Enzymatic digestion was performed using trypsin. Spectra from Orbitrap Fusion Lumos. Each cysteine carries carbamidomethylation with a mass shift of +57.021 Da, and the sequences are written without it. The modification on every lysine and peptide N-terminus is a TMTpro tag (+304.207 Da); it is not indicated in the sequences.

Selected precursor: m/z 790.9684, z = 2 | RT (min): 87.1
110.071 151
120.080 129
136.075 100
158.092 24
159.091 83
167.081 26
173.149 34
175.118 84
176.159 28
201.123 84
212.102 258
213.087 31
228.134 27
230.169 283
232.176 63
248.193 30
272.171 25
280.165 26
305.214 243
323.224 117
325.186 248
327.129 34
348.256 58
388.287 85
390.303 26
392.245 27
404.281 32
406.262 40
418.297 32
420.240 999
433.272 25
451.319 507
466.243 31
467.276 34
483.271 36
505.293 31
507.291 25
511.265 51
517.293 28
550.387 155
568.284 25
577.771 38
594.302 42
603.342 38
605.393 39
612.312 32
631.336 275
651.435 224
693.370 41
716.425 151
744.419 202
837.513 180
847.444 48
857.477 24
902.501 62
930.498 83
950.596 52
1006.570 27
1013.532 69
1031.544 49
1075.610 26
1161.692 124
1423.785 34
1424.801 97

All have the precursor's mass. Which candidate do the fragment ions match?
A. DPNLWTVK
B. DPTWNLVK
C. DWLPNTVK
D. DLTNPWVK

A

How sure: almost certain
What each peak is: [(420.24, "b1"), (451.32, "y1"), (631.34, "b3"), (212.10, "internal-PN"), (325.19, "internal-PNL"), (305.21, "intact tag"), (651.44, "y3"), (744.42, "b4"), (837.51, "y4"), (550.39, "y2"), (716.43, "a4"), (1161.69, "y7"), (201.12, "internal-TV"), (159.09, "W immonium"), (930.50, "b5"), (1013.53, "b6-H2O"), (902.50, "a5"), (950.60, "y5"), (511.27, "internal-PNLW"), (1031.54, "b6"), (603.34, "a3"), (612.31, "internal-PNLWT"), (517.29, "b2"), (228.13, "internal-NL"), (392.25, "a1")]